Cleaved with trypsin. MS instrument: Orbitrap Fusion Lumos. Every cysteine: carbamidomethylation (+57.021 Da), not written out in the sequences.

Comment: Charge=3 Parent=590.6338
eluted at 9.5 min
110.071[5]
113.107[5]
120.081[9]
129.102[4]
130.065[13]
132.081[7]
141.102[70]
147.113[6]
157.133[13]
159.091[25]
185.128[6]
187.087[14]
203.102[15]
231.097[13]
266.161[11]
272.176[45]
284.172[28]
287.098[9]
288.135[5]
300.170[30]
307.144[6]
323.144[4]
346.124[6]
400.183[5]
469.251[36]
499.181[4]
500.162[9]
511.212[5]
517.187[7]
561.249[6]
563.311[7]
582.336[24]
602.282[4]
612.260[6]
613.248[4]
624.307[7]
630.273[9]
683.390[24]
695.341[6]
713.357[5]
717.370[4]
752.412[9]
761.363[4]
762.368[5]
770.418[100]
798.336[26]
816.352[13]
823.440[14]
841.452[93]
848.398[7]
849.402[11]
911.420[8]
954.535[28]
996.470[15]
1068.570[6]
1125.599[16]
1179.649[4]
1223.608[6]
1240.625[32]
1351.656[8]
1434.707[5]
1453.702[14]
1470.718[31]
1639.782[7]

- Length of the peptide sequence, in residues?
  Residue count: 16.

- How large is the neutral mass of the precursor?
  1768.880 Da, from (m/z − 1.00728) × 3.

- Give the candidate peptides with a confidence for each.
  IWTEDGNLASTLGQHK, 99%

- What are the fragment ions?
  770.418 [y7], 841.452 [y8], 272.176 [a2], 469.251 [y4], 1240.625 [y12], 1470.718 [y14], 300.170 [b2], 954.535 [y9], 284.172 [y2], 798.336 [b7-H2O], 159.091 [Imm-W], 582.336 [y5], 1125.599 [y11], 203.102 [int TE-CO], 1453.702 [y14-NH3], 823.440 [y8-H2O], 816.352 [b7], 157.133 [int LA-CO], 231.097 [int TE], 266.161 [y2-H2O], 287.098 [int DGN], 1351.656 [y13-H2O], 911.420 [b8-H2O], 1639.782 [y15-NH3], 1068.570 [y10], 1223.608 [y12-NH3], 346.124 [int TED], 185.128 [int LA], 147.113 [y1], 110.071 [Imm-H], 288.135 [int WT], 400.183 [int DGNL], 323.144 [int GQH], 129.102 [y1-H2O]